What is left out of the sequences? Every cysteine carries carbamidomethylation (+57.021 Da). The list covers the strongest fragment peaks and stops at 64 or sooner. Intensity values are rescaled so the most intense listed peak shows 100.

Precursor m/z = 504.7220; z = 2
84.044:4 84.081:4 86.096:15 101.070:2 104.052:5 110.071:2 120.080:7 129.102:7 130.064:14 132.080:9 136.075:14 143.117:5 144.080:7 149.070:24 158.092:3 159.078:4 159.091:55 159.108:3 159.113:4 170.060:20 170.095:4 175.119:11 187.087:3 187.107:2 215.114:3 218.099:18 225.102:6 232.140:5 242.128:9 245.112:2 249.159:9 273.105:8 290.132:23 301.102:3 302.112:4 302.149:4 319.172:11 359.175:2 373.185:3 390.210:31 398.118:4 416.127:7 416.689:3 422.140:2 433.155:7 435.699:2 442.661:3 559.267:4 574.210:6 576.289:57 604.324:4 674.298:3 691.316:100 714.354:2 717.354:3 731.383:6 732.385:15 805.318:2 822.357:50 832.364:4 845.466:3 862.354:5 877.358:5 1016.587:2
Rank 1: WMDWASGR [99%]
Modifications: none
Precursor error: +1.1 ppm
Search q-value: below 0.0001
Protein: Transmembrane protein (TGME49_258870, S8F787)
Measured neutral mass: 1007.429 Da
Order not fixed by the main ion series: none
Marked peaks: 104.05 -> Imm-M, 158.09 -> y1-NH3, 159.08 -> int(AS), 159.09 -> Imm-W, 175.12 -> y1, 215.11 -> y2-NH3, 232.14 -> y2, 290.13 -> a2, 302.11 -> int(DW), 302.15 -> y3-NH3, 319.17 -> y3, 373.19 -> y4-NH3, 390.21 -> y4, 433.16 -> b3, 559.27 -> y5-NH3, 576.29 -> y5, 691.32 -> y6, 822.36 -> y7

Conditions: Sample source (organism): Toxoplasma gondii ME49. Recorded for this sample: strain: ME49; extract: in-gel tryptic digest. The enzyme used for digestion was trypsin. These spectra were measured on Orbitrap Eclipse.